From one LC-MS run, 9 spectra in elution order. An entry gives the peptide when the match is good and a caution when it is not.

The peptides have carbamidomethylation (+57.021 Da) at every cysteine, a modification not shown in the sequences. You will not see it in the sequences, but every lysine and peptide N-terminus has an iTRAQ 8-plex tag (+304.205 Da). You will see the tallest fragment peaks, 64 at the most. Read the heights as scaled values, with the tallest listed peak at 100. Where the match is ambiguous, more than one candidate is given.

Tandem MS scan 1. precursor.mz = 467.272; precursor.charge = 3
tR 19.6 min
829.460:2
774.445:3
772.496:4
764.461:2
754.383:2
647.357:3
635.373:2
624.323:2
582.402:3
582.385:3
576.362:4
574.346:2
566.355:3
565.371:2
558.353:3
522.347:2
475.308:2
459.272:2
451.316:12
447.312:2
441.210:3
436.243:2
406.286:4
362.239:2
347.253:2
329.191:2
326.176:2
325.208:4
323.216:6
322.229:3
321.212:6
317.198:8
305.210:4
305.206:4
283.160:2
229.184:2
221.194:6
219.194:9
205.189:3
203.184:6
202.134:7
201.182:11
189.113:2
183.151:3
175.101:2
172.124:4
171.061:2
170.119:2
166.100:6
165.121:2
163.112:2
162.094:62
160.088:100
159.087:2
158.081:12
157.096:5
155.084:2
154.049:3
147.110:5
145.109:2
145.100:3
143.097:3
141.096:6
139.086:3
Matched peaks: nothing assigned
Top hit: unassigned

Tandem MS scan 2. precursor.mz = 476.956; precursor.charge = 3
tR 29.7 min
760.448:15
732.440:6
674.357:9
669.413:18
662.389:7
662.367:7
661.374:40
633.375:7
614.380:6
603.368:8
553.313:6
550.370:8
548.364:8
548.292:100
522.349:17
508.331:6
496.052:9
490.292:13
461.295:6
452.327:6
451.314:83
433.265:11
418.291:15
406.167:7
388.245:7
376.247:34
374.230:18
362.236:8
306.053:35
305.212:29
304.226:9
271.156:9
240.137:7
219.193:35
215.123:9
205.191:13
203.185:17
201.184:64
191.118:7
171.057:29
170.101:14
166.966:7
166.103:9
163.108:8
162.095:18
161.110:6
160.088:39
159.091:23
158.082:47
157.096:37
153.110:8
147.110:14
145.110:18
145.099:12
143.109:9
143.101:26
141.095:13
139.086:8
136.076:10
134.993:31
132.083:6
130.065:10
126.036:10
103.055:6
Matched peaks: y1 at 451.314 | y2 at 522.349 | y3 at 669.413 | b1 at 376.247 | b2 at 433.265 | b3 at 548.292 | b4 at 661.374 | b5 at 760.448 | y6-17^2 at 490.292
Top hit: AGDLVFAK (fairly high)
Bonds covered: 7 of 7

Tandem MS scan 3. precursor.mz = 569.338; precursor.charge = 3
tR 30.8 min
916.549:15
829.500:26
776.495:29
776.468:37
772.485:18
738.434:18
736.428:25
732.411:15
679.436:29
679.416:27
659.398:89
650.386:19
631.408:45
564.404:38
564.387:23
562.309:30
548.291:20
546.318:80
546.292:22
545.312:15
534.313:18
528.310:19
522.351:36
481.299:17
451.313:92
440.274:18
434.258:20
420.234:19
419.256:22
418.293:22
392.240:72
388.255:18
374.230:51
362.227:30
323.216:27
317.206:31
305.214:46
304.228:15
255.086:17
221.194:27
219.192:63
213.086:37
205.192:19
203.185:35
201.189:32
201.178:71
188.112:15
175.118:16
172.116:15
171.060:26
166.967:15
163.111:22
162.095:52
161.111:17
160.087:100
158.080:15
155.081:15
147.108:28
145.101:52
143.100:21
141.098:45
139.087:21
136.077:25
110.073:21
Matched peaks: y1 at 451.313 | y2 at 564.404 | y3 at 679.436 | y4 at 776.495 | b1 at 392.240 | b3 at 546.318 | b4 at 659.398 | b5 at 772.485 | b6 at 829.500 | y6-18 at 916.549 | b3-18 at 528.310 | a4 at 631.408 | intact tag at 305.214
Top hit: SPGLLGTPDLK (fairly high)
Bonds covered: 9 of 10

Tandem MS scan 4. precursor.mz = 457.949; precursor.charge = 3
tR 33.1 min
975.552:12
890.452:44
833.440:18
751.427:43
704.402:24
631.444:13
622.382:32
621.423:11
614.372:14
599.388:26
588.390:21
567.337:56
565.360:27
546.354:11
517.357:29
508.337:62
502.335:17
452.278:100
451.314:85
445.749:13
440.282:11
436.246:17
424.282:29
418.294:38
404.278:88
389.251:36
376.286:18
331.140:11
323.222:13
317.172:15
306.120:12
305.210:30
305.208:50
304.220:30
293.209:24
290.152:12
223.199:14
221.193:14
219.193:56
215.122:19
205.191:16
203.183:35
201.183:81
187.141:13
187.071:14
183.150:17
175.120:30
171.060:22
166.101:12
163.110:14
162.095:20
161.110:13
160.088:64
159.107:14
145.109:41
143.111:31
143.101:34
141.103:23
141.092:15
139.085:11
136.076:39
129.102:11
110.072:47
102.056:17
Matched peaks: y1 at 451.314 | y2 at 508.337 | y3 at 621.423 | b1 at 452.278 | b2 at 565.360 | b3 at 622.382 | b4 at 751.427 | a1 at 424.282 | intact tag at 305.210
Top hit: FIGELGK (fairly high)
Bonds covered: 6 of 6

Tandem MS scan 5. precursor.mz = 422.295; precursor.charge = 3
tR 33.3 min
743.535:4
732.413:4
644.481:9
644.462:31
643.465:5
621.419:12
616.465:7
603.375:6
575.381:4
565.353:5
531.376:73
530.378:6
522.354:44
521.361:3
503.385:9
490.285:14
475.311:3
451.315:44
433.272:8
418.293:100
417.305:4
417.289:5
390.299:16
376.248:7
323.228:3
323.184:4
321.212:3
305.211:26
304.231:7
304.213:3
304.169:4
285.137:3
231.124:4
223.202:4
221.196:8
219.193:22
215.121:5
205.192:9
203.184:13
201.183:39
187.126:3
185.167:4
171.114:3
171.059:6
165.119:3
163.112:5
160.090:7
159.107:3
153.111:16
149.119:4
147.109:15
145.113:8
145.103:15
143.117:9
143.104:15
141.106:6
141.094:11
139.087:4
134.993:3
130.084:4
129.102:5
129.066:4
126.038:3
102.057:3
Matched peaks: nothing assigned
Top hit: no reliable match

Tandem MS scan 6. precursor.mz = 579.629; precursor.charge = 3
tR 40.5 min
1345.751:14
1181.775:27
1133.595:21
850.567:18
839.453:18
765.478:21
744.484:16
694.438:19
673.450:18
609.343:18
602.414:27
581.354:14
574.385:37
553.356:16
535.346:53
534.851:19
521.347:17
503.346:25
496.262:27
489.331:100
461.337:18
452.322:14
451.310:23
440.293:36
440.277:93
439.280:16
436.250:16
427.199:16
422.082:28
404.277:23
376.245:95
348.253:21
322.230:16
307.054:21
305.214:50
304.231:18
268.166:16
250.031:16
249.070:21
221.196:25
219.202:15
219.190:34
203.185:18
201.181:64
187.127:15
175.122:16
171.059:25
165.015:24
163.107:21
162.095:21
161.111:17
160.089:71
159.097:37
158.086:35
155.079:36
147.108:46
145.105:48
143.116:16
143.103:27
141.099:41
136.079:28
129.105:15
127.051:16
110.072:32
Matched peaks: nothing assigned
Top hit: unidentified

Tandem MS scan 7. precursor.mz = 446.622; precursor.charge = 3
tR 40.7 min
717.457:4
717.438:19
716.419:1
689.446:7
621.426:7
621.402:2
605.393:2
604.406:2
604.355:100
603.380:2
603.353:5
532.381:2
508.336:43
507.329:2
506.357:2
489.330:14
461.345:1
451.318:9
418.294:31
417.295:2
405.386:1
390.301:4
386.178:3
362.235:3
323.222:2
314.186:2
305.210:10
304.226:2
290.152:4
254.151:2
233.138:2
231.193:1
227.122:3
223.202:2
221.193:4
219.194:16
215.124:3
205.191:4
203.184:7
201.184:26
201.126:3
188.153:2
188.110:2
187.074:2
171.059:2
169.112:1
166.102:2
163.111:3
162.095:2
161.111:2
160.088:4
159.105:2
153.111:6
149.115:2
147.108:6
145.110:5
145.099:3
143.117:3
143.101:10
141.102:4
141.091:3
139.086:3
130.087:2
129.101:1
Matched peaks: y1 at 451.318 | y2 at 508.336 | y3 at 621.426 | b1 at 418.294 | b2 at 489.330 | b3 at 604.355 | b4 at 717.438 | a1 at 390.301 | a4 at 689.446 | intact tag at 305.210
Top hit: LADLLGK (fairly high)
Bonds covered: 6 of 6

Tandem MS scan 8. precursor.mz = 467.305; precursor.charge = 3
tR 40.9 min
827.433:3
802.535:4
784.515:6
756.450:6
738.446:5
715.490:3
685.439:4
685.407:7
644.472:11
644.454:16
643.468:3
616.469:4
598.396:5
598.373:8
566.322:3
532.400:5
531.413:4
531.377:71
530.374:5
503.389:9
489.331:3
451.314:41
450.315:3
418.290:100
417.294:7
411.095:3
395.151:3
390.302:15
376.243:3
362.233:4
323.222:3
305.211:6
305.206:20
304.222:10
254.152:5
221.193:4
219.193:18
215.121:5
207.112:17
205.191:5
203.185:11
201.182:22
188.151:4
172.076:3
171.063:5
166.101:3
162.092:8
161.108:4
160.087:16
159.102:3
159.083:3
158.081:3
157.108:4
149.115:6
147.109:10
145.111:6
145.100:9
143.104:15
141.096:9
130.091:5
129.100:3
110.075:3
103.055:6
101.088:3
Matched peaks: y1 at 451.314 | y2 at 598.396 | y3 at 685.407 | y4 at 756.450 | b1 at 418.290 | b2 at 531.377 | b3 at 644.472 | b4 at 715.490 | b5 at 802.535 | y4-18 at 738.446 | b5-18 at 784.515 | a1 at 390.302 | a2 at 503.389 | a3 at 616.469 | intact tag at 305.211
Top hit: LLLASFK (fairly high)
Bonds covered: 6 of 6

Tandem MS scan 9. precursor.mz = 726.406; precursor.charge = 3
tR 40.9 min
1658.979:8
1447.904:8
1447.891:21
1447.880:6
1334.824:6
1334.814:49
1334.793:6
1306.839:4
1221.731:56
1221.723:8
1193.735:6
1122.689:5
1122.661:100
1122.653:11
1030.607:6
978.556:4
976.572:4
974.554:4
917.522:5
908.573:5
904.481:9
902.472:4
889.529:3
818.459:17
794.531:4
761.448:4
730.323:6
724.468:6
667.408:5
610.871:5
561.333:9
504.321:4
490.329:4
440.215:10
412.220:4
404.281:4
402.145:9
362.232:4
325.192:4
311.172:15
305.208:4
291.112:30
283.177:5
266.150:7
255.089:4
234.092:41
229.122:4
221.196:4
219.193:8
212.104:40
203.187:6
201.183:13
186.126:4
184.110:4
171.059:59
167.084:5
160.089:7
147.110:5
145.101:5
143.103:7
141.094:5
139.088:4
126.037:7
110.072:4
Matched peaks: nothing assigned
Top hit: no confident match

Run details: Sample source (organism): Mus musculus. Sample details: material: cultured fibroblast cells; time: 24 h treatment; medium: DMEM with 10% fetal bovine serum; mixed in run: normal NIH-3T3 and Ras-transformed NIH-3T3 cells treated with vehicle (DMSO), geldanamycin, PU-H71 or pochoxime A. Peptides were generated by digestion with trypsin. Instrument for these spectra: TripleTOF 5600.